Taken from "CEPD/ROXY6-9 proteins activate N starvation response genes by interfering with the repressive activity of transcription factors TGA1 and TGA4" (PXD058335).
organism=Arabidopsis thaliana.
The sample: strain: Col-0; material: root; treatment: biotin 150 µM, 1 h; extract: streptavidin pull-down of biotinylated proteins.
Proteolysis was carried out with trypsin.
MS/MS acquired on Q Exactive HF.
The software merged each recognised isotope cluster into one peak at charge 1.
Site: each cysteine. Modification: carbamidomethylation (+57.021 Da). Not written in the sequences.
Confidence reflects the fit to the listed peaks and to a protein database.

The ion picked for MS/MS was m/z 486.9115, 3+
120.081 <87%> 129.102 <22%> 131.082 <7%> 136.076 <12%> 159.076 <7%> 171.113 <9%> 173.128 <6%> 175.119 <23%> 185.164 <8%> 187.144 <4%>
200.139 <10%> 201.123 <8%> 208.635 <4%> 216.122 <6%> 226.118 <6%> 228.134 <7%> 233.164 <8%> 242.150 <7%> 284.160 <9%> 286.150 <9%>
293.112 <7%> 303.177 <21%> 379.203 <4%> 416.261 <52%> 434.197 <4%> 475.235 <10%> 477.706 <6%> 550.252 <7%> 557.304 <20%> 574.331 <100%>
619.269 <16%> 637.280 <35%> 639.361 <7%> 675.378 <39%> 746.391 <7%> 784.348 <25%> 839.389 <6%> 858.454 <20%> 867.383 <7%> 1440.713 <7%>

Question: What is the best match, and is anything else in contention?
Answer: KYEESFTSALQR (confidence 0.99)

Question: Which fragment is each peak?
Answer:
120.081 → Imm-F
131.082 → internal-SA-CO
136.076 → Imm-Y
159.076 → internal-SA
175.119 → y1
208.635 → y3 2+
242.150 → internal-LQ
286.150 → y2-NH3
293.112 → internal-YE
303.177 → y2
416.261 → y3
434.197 → b7-H2O 2+
550.252 → b4
557.304 → y5-NH3
574.331 → y5
619.269 → b5-H2O
637.280 → b5
675.378 → y6
784.348 → b6
867.383 → b7-H2O